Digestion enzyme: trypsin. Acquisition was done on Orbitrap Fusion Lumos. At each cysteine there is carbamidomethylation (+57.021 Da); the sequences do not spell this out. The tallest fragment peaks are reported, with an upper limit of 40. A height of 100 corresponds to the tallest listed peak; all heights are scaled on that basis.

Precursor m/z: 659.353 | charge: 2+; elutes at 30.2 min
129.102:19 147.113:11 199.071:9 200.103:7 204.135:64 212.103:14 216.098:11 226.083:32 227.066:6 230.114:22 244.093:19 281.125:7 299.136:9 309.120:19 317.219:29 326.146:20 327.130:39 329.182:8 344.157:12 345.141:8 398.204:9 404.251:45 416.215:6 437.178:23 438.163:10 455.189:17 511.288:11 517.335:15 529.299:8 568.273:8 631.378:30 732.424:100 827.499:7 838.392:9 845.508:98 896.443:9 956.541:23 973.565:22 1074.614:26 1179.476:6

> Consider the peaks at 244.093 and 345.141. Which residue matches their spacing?
Measured gap 101.048 versus residue mass 101.048: a match to threonine (T).

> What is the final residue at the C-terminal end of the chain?
Lysine, K.

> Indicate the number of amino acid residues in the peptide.
Peptide length = 12 residues.

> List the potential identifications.
- ENTQLTNLSIGK: 99%

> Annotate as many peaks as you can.
y(1)-H2O 129.102, y(1) 147.113, y(2) 204.135, internal TQ-H2O 212.103, a(2) 216.098, b(2)-H2O 226.083, b(2)-NH3 227.066, internal TQ 230.114, b(2) 244.093, y(3) 317.219, internal NTQ-H2O 326.146, b(3)-H2O 327.130, internal LTN 329.182, internal NTQ 344.157, b(3) 345.141, y(4) 404.251, internal TNLS 416.215, b(4)-H2O 455.189, y(5) 517.335, y(10)-NH3^2 529.299, b(5)-H2O 568.273, y(6) 631.378, y(7) 732.424, y(8)-H2O 827.499, y(8) 845.508, b(8)-H2O 896.443, y(9)-NH3 956.541, y(9) 973.565, y(10) 1074.614

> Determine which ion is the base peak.
You are looking at y(7) at m/z 732.424, which corresponds to the last 7 residues (TNLSIGK), charge 1+.

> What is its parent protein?
Secretion system C-terminal sorting domain-containing protein (Fjoh_1188, A5FKP5), residues 847 to 858.